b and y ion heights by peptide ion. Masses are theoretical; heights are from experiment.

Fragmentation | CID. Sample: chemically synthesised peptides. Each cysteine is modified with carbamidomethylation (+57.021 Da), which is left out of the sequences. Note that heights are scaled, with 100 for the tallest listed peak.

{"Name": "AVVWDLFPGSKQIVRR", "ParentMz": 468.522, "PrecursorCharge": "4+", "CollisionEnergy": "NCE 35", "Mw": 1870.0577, "msms": [[144.101, 3, "y3^3"], [171.113, 100, "b2"], [175.119, 2, "y1"], [224.482, 2, "y5^3"], [267.180, 2, "y6^3"], [270.181, 52, "b3"], [272.190, 2, "y4^2"], [296.191, 1, "y7^3"], [315.198, 2, "y8^3"], [331.220, 3, "y2"], [347.549, 54, "y9^3"], [396.572, 39, "y10^3"], [400.267, 1, "y6^2"], [430.288, 4, "y3"], [434.266, 36, "y11^3"], [443.783, 4, "y7^2"], [456.261, 15, "b4"], [472.293, 2, "y8^2"], [520.820, 63, "y9^2"], [543.373, 1, "y4"], [566.323, 1, "b15^3"], [571.287, 9, "b5"], [594.354, 28, "y10^2"], [600.824, 22, "b11^2"], [650.896, 19, "y11^2"], [664.854, 1, "b12^2"], [671.431, 1, "y5"], [684.372, 13, "b6"], [708.410, 60, "y12^2"], [721.396, 1, "b13^2"], [799.526, 1, "y6"], [801.449, 9, "y13^2"], [831.440, 4, "b7"]]}

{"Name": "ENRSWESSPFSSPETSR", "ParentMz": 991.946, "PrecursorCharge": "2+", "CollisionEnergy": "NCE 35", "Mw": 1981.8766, "msms": [[363.199, 11, "y3"], [400.194, 5, "b3"], [487.226, 2, "b4"], [492.241, 1, "y4"], [504.243, 1, "y9^2"], [537.236, 1, "b9^2"], [589.294, 15, "y5"], [591.275, 1, "y11^2"], [654.286, 1, "b11^2"], [673.305, 8, "b5"], [676.326, 11, "y6"], [746.329, 2, "b13^2"], [763.358, 9, "y7"], [792.352, 1, "y14^2"], [802.348, 32, "b6"], [810.850, 1, "b14^2"], [861.374, 4, "b15^2"], [870.403, 11, "y15^2"], [889.380, 6, "b7"], [904.890, 1, "b16^2"], [910.427, 8, "y8"], [927.424, 100, "y16^2"], [976.412, 22, "b8"], [1007.479, 39, "y9"], [1073.465, 1, "b9"], [1094.511, 16, "y10"], [1181.543, 63, "y11"], [1220.533, 6, "b10"], [1307.565, 6, "b11"], [1310.586, 13, "y12"], [1394.597, 12, "b12"], [1491.650, 2, "b13"], [1496.665, 9, "y13"], [1583.697, 15, "y14"], [1620.693, 14, "b14"], [1721.740, 1, "b15"], [1739.798, 1, "y15"], [1808.772, 4, "b16"], [1853.841, 1, "y16"]]}

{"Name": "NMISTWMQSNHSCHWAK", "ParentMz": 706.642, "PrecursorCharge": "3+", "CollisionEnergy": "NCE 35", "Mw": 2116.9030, "msms": [[218.150, 2, "y2"], [246.091, 5, "b2"], [271.148, 1, "y4^2"], [351.163, 1, "y5^2"], [359.175, 9, "b3"], [404.229, 1, "y3"], [446.207, 1, "b4"], [463.208, 1, "y7^2"], [520.230, 1, "y8^2"], [541.288, 1, "y4"], [547.254, 1, "b5"], [563.746, 3, "y9^2"], [627.775, 3, "y10^2"], [665.787, 1, "b11^2"], [693.296, 7, "y11^2"], [701.319, 1, "y5"], [733.334, 1, "b6"], [786.335, 10, "y12^2"], [788.351, 1, "y6"], [789.318, 1, "b13^2"], [836.859, 10, "y13^2"], [857.848, 1, "b14^2"], [864.374, 1, "b7"], [880.375, 82, "y14^2"], [936.917, 100, "y15^2"], [950.887, 1, "b15^2"], [986.406, 1, "b16^2"], [992.433, 1, "b8"], [1002.437, 1, "y16^2"], [1079.465, 1, "b9"], [1193.508, 1, "b10"], [1254.543, 1, "y10"]]}

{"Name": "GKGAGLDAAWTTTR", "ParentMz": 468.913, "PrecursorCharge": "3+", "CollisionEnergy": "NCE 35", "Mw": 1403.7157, "msms": [[175.119, 3, "y1"], [186.106, 13, "b5^2"], [186.124, 13, "b2"], [189.111, 1, "y3^2"], [239.635, 11, "y4^2"], [243.145, 1, "b3"], [276.167, 13, "y2"], [300.161, 4, "b7^2"], [314.182, 4, "b4"], [332.674, 68, "y5^2"], [335.680, 10, "b8^2"], [368.193, 5, "y6^2"], [371.198, 56, "b9^2"], [371.204, 56, "b5"], [377.214, 56, "y3"], [403.711, 6, "y7^2"], [461.225, 6, "y8^2"], [464.238, 3, "b10^2"], [478.262, 100, "y4"], [484.288, 11, "b6"], [514.762, 40, "b11^2"], [517.767, 1, "y9^2"], [546.278, 1, "y10^2"], [565.285, 10, "b12^2"], [581.796, 4, "y11^2"], [599.315, 11, "b7"], [610.307, 7, "y12^2"], [615.809, 4, "b13^2"], [664.341, 60, "y5"], [670.352, 17, "b8"], [735.378, 5, "y6"], [741.389, 51, "b9"], [806.416, 1, "y7"], [921.442, 1, "y8"], [927.468, 7, "b10"], [1028.516, 1, "b11"], [1034.526, 1, "y9"]]}